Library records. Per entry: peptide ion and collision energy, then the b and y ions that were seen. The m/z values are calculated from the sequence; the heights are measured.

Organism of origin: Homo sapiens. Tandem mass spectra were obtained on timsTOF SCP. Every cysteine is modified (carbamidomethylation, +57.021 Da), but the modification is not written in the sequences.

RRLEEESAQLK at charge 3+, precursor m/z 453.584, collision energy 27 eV
260.197, 2719 y2; 278.172, 3999 b4^2+; 338.187, 3798 y6^2+; 342.693, 5078 b5^2+; 450.730, 2839 b7^2+
486.249, 3520 b8^2+; 546.325, 2080 y5; 550.278, 9999 b9^2+; 606.820, 4680 b10^2+; 675.367, 2440 y6
804.410, 2040 y7; 813.421, 2920 b6; 971.490, 3081 b8; 1099.549, 840 b9

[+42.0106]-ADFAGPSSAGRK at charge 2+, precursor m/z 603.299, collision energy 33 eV
360.235, 5971 y3; 376.150, 6528 b3; 431.272, 6249 y4; 447.187, 5068 b4; 504.209, 4860 b5
518.305, 5624 y5; 605.337, 5488 y6; 702.389, 8749 y7; 759.411, 7778 y8; 830.448, 9999 y9

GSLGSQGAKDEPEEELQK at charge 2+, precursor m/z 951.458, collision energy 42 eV
388.255, 9999 y3; 872.436, 5986 y7; 901.437, 4731 b10; 1116.505, 1437 y9; 1244.600, 5327 y10

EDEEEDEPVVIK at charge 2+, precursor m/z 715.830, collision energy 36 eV
374.119, 9340 b3; 458.334, 5039 y4; 503.162, 5122 b4; 555.386, 5371 y5; 632.205, 9999 b5
684.429, 3139 y6; 747.232, 5537 b6; 799.456, 6611 y7; 876.274, 6362 b7; 928.499, 4133 y8
1057.541, 5039 y9; 1072.395, 3801 b9

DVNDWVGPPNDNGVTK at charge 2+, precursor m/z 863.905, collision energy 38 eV
444.173, 9999 b4; 630.252, 6835 b5; 729.320, 6396 b6; 747.363, 3015 y7; 786.342, 9999 b7
941.469, 3088 y9; 998.490, 6249 y10; 1097.559, 4265 y11; 1512.708, 1911 y14

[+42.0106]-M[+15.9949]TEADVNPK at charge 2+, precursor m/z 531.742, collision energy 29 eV
244.166, 5497 y2; 291.101, 6889 b2; 358.208, 8056 y3; 420.144, 3110 b3; 457.277, 8998 y4
491.181, 5053 b4; 572.304, 5224 y5; 643.341, 9999 y6; 705.276, 4499 b6; 772.384, 5888 y7
873.431, 8222 y8

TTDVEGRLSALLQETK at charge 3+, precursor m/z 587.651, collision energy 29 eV
248.160, 4863 y2; 318.130, 4726 b3; 366.219, 9999 y6^2+; 505.262, 4658 y4; 603.262, 5000 b6
608.356, 616 y11^2+; 618.346, 3493 y5; 672.878, 7944 y12^2+; 757.396, 5068 b14^2+; 779.925, 7260 y14^2+
802.467, 3425 y7; 830.449, 7465 y15^2+; 959.479, 2807 b9

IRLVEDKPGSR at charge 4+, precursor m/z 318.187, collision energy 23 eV
262.151, 9999 y2; 270.192, 7519 b2; 319.172, 4108 y3; 383.277, 8446 b3; 416.225, 8061 y4
482.345, 5815 b4; 544.320, 5966 y5; 659.347, 6357 y6